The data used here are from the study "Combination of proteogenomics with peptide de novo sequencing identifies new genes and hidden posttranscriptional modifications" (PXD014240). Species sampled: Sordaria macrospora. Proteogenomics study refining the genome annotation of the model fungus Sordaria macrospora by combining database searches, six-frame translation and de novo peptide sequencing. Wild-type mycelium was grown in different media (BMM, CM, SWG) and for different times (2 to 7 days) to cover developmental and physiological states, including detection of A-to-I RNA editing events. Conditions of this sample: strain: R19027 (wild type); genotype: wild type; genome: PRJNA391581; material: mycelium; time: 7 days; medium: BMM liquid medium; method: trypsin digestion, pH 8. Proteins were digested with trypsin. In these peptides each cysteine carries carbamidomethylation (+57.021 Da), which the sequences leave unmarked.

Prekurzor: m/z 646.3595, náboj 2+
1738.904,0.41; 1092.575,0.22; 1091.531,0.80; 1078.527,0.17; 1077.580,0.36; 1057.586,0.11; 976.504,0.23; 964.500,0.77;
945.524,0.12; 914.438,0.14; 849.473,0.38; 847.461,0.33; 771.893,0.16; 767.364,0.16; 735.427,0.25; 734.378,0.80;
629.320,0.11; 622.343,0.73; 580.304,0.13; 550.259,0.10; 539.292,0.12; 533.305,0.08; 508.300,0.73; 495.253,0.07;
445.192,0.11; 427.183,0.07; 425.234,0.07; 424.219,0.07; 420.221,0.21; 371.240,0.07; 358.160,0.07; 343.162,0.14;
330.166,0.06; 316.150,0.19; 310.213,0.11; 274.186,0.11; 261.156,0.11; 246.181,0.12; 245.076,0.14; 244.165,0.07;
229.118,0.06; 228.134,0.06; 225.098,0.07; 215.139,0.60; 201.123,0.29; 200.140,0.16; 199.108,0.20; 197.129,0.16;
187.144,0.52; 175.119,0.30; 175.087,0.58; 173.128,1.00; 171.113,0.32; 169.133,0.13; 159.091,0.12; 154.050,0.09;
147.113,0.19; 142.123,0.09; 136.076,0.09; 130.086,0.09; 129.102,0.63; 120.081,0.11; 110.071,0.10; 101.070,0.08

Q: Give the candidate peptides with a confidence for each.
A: LTIDNINPHVR
Estimated probability: 0.99

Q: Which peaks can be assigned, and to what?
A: 110.071 -> Imm-H; 175.119 -> y1; 187.144 -> a2; 197.129 -> b2-H2O; 215.139 -> b2; 274.186 -> y2; 310.213 -> b3-H2O; 330.166 -> internal TID; 343.162 -> internal IDN; 425.234 -> y7²⁺; 508.300 -> y4; 539.292 -> y9²⁺; 622.343 -> y5; 735.427 -> y6; 849.473 -> y7; 964.500 -> y8; 1077.580 -> y9
Apparently also in the isolation window: TVDELSNLSASR, charge 2, m/z 646.33; its peaks: 201.123 -> b2; 316.150 -> b3; 420.221 -> y4; 445.192 -> b4; 533.305 -> y5; 734.378 -> y7; 847.461 -> y8; 976.504 -> y9; 1091.531 -> y10